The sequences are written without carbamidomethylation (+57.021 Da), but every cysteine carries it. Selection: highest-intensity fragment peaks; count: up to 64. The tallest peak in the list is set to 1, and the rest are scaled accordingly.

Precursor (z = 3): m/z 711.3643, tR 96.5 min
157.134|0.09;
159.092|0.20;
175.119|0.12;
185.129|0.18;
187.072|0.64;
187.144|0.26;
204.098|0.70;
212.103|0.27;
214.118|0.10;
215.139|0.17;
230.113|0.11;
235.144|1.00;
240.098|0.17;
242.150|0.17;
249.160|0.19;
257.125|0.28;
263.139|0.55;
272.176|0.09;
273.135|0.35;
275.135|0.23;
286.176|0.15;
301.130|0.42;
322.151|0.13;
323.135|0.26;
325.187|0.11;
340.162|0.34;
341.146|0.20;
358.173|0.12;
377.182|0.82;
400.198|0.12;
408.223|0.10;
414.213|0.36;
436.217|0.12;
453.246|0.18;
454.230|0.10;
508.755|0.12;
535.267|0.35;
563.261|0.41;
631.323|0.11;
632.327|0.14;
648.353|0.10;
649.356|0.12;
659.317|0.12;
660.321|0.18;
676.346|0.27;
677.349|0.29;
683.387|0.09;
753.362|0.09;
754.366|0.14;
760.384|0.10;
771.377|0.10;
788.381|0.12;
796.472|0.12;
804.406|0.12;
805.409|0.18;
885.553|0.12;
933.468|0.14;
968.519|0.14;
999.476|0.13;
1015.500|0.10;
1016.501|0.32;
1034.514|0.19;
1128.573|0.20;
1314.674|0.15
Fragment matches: 175.119 = y1+ | 683.387 = y5+ | 796.472 = y6+ | 968.519 = y8+ | 185.129 = b2+ | 242.150 = b3+ | 157.134 = a2+
Assignment: LAGEGSPGVNGGPAGDLYVVFR (90%)
PTMs: none; Precursor error: +0.6 ppm; Share of listed intensity explained: 6%; Protein match: Chaperone protein DnaJ (dnaJ, P45555); Residues the ladder does not order: L1-A2, E4-A14, G15-D16, Y18-F21

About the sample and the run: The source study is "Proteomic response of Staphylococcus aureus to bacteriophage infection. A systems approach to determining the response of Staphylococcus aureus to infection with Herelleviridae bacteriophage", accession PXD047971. The sample under study is from Staphylococcus aureus. Sample details: strain: SA191REV (sequence type 239); material: cells; medium: LB. The digestion used trypsin. Spectra were acquired on Q Exactive HF.